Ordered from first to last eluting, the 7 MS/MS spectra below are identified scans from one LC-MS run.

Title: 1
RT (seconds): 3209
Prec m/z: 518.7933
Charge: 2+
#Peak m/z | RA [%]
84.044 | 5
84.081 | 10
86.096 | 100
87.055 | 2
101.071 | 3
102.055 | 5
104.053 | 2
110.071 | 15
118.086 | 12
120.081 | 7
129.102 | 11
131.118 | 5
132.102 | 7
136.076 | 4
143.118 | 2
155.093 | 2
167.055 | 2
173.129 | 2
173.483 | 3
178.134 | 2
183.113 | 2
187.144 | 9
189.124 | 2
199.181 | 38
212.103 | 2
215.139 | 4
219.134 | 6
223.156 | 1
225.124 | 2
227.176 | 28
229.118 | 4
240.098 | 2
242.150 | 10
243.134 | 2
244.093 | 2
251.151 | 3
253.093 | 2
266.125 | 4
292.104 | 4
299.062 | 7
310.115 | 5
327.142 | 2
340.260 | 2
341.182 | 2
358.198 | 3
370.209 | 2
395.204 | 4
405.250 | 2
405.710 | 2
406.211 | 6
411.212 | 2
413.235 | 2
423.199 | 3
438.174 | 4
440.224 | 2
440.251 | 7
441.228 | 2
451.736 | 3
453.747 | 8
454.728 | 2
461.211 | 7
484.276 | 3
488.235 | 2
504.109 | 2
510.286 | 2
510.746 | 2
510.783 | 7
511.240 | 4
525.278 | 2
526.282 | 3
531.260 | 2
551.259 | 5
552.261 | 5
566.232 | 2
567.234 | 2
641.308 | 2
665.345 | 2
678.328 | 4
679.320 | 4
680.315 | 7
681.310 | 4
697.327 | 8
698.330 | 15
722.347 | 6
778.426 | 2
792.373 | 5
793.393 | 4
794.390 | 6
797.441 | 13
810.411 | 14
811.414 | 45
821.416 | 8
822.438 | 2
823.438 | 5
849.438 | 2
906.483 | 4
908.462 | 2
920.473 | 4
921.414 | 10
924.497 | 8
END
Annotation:
ion	m/z
y1 +L	132.102
y4 +HQQ	525.278
y6 +GD	697.327
y7 +I	810.411
y7++	405.710
b2 +IL	227.176
b3 +I	340.260
y2-H2O	242.150
y2-NH3	243.134
y3-H2O	370.209
y6-H2O	679.320
a2	199.181
int. GDH	310.115
int. IGDH	423.199
int. GDHQ	438.174
Q-NH3 immonium	84.044
L/I immonium	86.096
Q immonium	101.071
H immonium	110.071
Best candidate: ILIGDHQQL
Assignment confidence: 0.95
Runners-up: none found

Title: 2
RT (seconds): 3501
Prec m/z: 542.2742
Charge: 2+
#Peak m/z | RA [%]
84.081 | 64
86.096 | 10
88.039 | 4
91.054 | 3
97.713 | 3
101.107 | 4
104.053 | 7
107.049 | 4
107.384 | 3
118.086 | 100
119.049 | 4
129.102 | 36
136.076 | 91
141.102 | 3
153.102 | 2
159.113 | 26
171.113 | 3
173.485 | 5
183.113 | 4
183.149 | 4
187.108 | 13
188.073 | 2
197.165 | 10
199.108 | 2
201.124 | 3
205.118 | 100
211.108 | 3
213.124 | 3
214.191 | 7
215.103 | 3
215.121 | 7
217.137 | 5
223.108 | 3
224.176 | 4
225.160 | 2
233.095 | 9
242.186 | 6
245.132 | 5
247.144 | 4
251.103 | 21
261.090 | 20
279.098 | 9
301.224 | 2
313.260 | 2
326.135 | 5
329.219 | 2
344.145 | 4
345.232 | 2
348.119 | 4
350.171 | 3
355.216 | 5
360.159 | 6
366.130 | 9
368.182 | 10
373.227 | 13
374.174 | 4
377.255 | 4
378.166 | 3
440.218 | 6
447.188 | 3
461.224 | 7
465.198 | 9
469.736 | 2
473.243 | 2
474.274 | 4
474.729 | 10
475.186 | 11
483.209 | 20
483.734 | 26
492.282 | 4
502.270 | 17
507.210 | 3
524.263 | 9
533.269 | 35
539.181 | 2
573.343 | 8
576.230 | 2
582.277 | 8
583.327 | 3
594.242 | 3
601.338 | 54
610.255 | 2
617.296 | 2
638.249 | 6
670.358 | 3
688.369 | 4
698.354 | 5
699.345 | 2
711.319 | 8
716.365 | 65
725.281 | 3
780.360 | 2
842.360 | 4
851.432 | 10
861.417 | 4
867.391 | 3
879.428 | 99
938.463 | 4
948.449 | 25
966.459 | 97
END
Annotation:
ion	m/z
y1 +V	118.086
y2 +S	205.118
y3 +Y	368.182
y4 +D	483.209
y5 +V	582.277
y6 +E	711.319
y7 +M	842.360
b2 +KI	242.186
b3 +M	373.227
b4 +E	502.270
b5 +V	601.338
b6 +D	716.365
b7 +Y	879.428
b7++	440.218
b8 +S	966.459
b8++	483.734
y2-H2O	187.108
y3-H2O	350.171
y4-H2O	465.198
b2-H2O	224.176
b2-NH3	225.160
b3-H2O	355.216
b5-H2O	583.327
b6-H2O	698.354
b6-NH3	699.345
b7-H2O	861.417
b8-H2O	948.449
b8-H2O++	474.729
a1	101.107
a2	214.191
a3	345.232
a4	474.274
a5	573.343
a6	688.369
a7	851.432
a8	938.463
prec-H2O++	533.269
int. VD	215.103
int. IM-CO	217.137
int. YS-CO	223.108
int. ME-CO	233.095
int. IM	245.132
int. YS	251.103
int. ME	261.090
int. DY	279.098
int. EVD-H2O	326.135
int. EVD	344.145
int. DYS-H2O	348.119
int. MEV	360.159
int. DYS	366.130
int. IME	374.174
int. VDY	378.166
int. IMEV	473.243
int. MEVD	475.186
int. EVDY	507.210
K-NH3 immonium	84.081
L/I immonium	86.096
D immonium	88.039
M immonium	104.053
Y immonium	136.076
Best candidate: KIMEVDYSV
Assignment confidence: 0.99
Runners-up: none found

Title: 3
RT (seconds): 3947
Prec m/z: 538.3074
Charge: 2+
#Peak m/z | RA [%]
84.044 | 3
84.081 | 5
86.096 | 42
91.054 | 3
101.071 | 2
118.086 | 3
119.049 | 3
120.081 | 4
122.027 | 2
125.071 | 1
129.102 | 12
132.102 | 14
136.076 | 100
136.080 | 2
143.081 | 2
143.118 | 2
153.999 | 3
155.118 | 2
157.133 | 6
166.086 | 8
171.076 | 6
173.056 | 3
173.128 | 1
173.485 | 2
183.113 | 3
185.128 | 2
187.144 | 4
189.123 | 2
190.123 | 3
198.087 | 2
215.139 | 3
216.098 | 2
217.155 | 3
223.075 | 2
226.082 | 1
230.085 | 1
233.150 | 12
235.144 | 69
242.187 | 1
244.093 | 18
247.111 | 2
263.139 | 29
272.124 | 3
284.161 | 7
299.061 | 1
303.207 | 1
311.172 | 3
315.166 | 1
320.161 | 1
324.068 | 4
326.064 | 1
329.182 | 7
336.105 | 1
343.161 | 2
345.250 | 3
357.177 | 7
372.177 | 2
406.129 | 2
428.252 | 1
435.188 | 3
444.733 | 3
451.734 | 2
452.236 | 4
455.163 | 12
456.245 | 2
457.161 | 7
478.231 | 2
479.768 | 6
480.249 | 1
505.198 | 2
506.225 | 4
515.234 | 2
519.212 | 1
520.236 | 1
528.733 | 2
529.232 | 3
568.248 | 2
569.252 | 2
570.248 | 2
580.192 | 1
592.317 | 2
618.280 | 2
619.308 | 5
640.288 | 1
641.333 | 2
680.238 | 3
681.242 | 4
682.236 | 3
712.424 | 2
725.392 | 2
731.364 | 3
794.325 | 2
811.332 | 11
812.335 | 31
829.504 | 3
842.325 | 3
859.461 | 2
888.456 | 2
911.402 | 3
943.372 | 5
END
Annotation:
ion	m/z
y1 +V	118.086
y2 +V	217.155
y3 +K	345.250
y7	829.504
b2 +VM[Oxidation]	247.111
b4 +EE	505.198
b5 +L	618.280
b6 +L	731.364
b7 +K	859.461
b8++ +V	479.768
b2-CH4SO	183.113
E-H2O immonium	84.044
K-NH3 immonium	84.081
L/I immonium	86.096
Best candidate: VM[Oxidation]EELLKVV
Assignment confidence: 0.90
Runners-up: none found

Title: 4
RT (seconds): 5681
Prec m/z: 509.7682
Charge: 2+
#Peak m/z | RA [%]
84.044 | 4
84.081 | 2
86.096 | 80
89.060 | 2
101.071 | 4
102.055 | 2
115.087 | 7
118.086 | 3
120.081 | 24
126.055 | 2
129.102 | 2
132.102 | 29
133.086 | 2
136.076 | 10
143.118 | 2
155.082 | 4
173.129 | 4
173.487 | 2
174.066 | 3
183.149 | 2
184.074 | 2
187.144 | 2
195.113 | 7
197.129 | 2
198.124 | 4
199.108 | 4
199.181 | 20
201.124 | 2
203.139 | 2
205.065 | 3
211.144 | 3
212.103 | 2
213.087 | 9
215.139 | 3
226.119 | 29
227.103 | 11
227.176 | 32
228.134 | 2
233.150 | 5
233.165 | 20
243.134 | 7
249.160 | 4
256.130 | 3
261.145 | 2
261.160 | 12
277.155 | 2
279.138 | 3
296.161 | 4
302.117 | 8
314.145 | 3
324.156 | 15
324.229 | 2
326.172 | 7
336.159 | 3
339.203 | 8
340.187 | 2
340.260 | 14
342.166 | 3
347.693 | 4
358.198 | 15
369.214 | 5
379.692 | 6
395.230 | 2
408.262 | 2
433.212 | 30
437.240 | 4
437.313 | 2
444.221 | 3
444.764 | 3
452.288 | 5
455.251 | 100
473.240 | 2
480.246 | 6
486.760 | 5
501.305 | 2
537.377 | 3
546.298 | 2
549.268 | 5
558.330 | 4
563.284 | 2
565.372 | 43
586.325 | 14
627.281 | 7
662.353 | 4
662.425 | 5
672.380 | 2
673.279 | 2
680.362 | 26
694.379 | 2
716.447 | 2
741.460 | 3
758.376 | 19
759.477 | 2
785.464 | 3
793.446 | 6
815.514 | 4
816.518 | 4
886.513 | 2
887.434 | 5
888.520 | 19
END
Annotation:
ion	m/z
y1 +I	132.102
y2 +M[Oxidation]	279.138
y3 +G	336.159
y4 +P	433.212
y5 +L	546.298
y7 +PD	758.376
b2 +FL	261.160
b4 +PD	473.240
b5 +L	586.325
b8 +PGM[Oxidation]	887.434
y2-CH4SO	215.139
y4-CH4SO	369.214
y7-CH4SO	694.379
a2	233.165
a5	558.330
int. PGM[Oxidation]	302.117
int. LPD	326.172
int. PDLPG	480.246
int. PDLPGM[Oxidation]	627.281
L/I immonium	86.096
F immonium	120.081
Best candidate: FLPDLPGM[Oxidation]I
Assignment confidence: 0.99
Runners-up: none found

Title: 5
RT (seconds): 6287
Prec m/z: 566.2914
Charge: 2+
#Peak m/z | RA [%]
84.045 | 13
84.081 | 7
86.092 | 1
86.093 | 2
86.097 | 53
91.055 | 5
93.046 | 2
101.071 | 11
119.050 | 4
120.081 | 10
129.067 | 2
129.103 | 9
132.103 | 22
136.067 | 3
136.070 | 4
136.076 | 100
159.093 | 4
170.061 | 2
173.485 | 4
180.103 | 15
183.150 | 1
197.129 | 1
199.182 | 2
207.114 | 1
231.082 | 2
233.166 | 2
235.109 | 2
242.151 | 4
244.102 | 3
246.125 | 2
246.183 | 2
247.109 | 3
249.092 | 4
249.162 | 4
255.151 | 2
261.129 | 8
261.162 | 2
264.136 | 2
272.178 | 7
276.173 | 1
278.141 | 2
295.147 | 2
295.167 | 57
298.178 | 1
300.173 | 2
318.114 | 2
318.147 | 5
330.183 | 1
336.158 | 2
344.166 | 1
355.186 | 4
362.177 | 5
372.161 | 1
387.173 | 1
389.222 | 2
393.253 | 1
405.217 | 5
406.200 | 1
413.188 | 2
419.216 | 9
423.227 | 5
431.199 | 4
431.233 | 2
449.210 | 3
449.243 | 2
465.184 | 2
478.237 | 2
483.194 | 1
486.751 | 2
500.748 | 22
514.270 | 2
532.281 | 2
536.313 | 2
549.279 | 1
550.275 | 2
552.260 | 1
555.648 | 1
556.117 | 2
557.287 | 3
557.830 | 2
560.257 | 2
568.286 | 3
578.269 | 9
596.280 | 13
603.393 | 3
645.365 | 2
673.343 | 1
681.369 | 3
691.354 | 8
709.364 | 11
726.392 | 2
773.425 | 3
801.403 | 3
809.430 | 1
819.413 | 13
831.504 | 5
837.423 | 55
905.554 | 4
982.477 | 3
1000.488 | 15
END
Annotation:
ion	m/z
y1 +I	132.103
y2 +Y	295.167
y3 +Q	423.227
y4 +L	536.313
b2 +LM[Oxidation]	261.129
b3 +T	362.177
b4 +S	449.210
b5 +F	596.280
b6 +L	709.364
b7 +Q	837.423
b8 +Y	1000.488
y3-H2O	405.217
y3-NH3	406.200
b2-CH4SO	197.129
b3-CH4SO	298.178
b3-H2O	344.166
b4-H2O	431.199
b5-CH4SO	532.281
b5-H2O	578.269
b6-CH4SO	645.365
b6-H2O	691.354
b7-CH4SO	773.425
b7-H2O	819.413
b8-H2O	982.477
a5	568.286
a6	681.369
a7	809.430
prec-H2O++	557.287
int. SF-CO	207.114
int. M[Oxidation]T-H2O	231.082
int. FL-CO	233.166
int. SF	235.109
int. LQ	242.151
int. M[Oxidation]T	249.092
int. FL	261.162
int. TSF-H2O	318.147
int. TSF	336.158
int. FLQ	389.222
int. TSFL	449.243
int. M[Oxidation]TSF	483.194
Q-NH3 immonium	84.045
L/I immonium	86.097
Q immonium	101.071
F immonium	120.081
Y immonium	136.076
Best candidate: LM[Oxidation]TSFLQYI
Assignment confidence: 0.99
Runners-up: none found

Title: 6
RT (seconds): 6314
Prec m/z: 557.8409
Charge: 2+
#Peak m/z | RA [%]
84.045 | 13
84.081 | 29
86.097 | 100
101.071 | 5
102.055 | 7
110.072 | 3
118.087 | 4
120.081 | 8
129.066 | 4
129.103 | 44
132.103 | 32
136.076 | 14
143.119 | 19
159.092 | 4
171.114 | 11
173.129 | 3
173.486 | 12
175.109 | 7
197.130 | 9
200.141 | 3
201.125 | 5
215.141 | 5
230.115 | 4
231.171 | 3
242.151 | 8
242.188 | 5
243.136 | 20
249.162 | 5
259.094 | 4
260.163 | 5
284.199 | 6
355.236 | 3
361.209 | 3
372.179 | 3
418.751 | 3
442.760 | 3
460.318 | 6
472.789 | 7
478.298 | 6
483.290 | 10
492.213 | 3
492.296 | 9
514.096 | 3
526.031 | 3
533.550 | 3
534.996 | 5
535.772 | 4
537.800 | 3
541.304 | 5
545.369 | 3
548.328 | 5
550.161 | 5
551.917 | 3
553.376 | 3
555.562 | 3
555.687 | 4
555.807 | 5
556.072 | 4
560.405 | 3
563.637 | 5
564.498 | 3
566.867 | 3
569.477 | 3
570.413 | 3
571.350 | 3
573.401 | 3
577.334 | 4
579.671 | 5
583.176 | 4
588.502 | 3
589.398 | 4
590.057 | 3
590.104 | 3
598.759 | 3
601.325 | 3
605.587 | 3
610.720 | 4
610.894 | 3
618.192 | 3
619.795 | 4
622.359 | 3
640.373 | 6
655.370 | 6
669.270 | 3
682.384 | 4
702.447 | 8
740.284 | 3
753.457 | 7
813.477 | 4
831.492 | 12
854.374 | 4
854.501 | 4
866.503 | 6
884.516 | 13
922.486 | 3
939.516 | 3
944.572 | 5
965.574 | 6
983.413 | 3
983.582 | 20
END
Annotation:
ion	m/z
y1 +L	132.103
y2 +V	231.171
y4 +KT	460.318
y5 +L	573.401
y6 +E	702.447
y7 +E	831.492
y8 +L	944.572
y8++	472.789
b2 +GL	171.114
b3 +L	284.199
b6 +EEL	655.370
b8 +KT	884.516
b8++	442.760
b9 +V	983.582
b9++	492.296
y7-H2O	813.477
b8-H2O	866.503
b9-H2O	965.574
b9-H2O++	483.290
a2	143.119
int. TV-CO	173.129
int. TV	201.125
int. LE-CO	215.141
int. LK	242.188
int. LE	243.136
int. EE	259.094
int. LEE	372.179
E-H2O immonium	84.045
K-NH3 immonium	84.081
L/I immonium	86.097
E immonium	102.055
Best candidate: GLLEELKTVL
Assignment confidence: 0.99
Runners-up: none found
Likely co-fragmented peptide: QLLGEVLTQL, 2+, precursor 557.33. Ions: b2 242.151, y2 260.163, b3 355.236, y3 361.209, b5 541.304, b6 640.373, b7 753.457, b8 854.501

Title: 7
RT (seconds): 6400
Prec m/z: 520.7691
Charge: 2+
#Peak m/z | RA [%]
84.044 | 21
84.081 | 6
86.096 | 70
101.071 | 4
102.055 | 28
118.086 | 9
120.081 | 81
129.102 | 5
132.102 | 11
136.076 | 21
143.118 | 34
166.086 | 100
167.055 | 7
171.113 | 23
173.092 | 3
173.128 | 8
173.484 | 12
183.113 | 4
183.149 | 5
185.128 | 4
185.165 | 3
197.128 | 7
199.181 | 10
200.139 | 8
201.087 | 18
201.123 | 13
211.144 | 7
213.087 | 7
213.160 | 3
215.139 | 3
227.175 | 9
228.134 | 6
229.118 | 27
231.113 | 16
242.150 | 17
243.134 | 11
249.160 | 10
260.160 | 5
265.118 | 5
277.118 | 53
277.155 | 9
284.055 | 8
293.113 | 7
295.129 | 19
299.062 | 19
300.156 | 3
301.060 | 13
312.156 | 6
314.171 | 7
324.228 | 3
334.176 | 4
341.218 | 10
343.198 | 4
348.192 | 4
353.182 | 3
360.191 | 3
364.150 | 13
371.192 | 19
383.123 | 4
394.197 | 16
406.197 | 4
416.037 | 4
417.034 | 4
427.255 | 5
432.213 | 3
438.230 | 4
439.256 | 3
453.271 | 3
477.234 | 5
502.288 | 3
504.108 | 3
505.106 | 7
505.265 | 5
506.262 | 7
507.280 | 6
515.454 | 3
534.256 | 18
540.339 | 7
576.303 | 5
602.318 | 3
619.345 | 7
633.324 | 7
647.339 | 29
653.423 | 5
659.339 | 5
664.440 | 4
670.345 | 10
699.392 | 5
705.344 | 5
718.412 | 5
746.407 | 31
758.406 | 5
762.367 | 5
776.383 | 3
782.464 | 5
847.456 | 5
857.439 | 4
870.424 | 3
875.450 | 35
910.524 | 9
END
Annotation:
ion	m/z
y1 +F	166.086
y2 +E	295.129
y3 +V	394.197
y4 +I	507.280
y5 +Y	670.345
y7 +AE	870.424
b2 +GL	171.113
b3 +A	242.150
b4 +E	371.192
b5 +Y	534.256
b6 +I	647.339
b7 +V	746.407
b8 +E	875.450
y2-H2O	277.118
b4-H2O	353.182
b8-H2O	857.439
a2	143.118
a4	343.198
a5	506.262
a6	619.345
a7	718.412
a8	847.456
int. AE-CO	173.092
int. LA	185.128
int. IV-CO	185.165
int. AE	201.087
int. VE-CO	201.123
int. IV	213.160
int. VE	229.118
int. YI-CO	249.160
int. EY-CO	265.118
int. YI	277.155
int. EY	293.113
int. LAE	314.171
int. AEY	364.150
int. EYI	406.197
int. LAEY	477.234
int. EYIV	505.265
E-H2O immonium	84.044
L/I immonium	86.096
E immonium	102.055
F immonium	120.081
Y immonium	136.076
Best candidate: GLAEYIVEF
Assignment confidence: 0.99
Runners-up: none found
Likely co-fragmented peptide: ILLAELEQL, 2+, precursor 521.31. Ions: y1 132.102, b2 227.175, y2 260.160, y4 502.288, b5 540.339, b6 653.423, b7 782.464, b8 910.524

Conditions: Species sampled: Homo sapiens. Sample conditions: run type: fraction series; strain: SK-N-MC expressing HLA-A*02:01; material: cells; health: Ewing sarcoma; treatment: interferon gamma; dose: 100 IU/mL; time: 24 h; extract: HLA class I peptides (bb7.2 immunoprecipitation); fraction: 8. Protease: none. Recorded with HCD fragmentation (instrument: Orbitrap Fusion).